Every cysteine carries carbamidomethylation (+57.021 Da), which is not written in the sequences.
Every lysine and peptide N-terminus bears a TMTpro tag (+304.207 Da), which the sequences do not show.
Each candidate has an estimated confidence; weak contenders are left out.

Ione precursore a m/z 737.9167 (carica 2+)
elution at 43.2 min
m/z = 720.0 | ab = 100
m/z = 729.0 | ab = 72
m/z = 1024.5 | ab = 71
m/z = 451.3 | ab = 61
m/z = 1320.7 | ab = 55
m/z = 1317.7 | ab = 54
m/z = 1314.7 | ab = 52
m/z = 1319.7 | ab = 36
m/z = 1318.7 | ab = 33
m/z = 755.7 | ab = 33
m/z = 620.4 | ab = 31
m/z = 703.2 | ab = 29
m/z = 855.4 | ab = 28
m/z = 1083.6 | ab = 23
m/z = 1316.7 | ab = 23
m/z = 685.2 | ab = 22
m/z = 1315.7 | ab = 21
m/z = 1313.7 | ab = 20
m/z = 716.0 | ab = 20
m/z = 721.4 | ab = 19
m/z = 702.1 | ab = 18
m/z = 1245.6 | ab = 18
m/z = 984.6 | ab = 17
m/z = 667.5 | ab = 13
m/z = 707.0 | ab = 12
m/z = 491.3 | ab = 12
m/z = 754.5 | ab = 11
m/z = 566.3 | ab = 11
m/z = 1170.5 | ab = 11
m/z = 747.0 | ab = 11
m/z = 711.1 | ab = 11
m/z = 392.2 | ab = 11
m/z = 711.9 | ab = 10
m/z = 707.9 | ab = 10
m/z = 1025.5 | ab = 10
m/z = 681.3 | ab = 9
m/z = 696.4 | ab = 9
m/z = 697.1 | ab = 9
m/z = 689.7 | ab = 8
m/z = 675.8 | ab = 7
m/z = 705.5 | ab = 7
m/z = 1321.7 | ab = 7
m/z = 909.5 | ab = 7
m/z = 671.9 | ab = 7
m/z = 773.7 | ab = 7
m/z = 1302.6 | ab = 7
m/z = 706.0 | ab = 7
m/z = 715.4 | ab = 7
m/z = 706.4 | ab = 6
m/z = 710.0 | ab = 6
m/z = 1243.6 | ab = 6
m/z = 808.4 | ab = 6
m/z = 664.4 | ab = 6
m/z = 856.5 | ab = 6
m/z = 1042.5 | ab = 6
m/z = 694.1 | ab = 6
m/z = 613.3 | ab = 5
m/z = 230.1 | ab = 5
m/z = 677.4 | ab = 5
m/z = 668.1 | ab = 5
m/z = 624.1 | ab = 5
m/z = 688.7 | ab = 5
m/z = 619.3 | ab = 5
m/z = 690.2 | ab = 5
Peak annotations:
b1: 392.2
y1: 451.3
b2: 491.3
y2: 566.3
b3: 620.4
y3: 667.5
b4: 721.4
parent-H2O 2+: 729.0
y4: 754.5
b5: 808.4
y5: 855.4
y5 M+1: 856.5
b6: 909.5
y6: 984.6
b7: 1024.5
b7 M+1: 1025.5
y7: 1083.6
First choice: SVETSTDK
Certainty: 0.99
Monoisotopic mass: 1473.8172 Da
Error: +1.1 ppm
Cleavages seen: 7 of 7
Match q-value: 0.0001

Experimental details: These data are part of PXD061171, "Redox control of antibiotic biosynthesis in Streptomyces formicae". Species of origin: Streptomyces formicae. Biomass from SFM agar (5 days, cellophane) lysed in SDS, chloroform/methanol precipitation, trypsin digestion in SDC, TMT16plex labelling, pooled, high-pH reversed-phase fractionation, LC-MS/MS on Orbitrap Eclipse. Conditions of this sample: material: whole-cell biomass; medium: SFM agar; time: 5 days growth. The digestion used trypsin. MS/MS on Orbitrap Eclipse, fragmentation by CID. Fragments were measured at unit resolution, so match them within 0.5 m/z.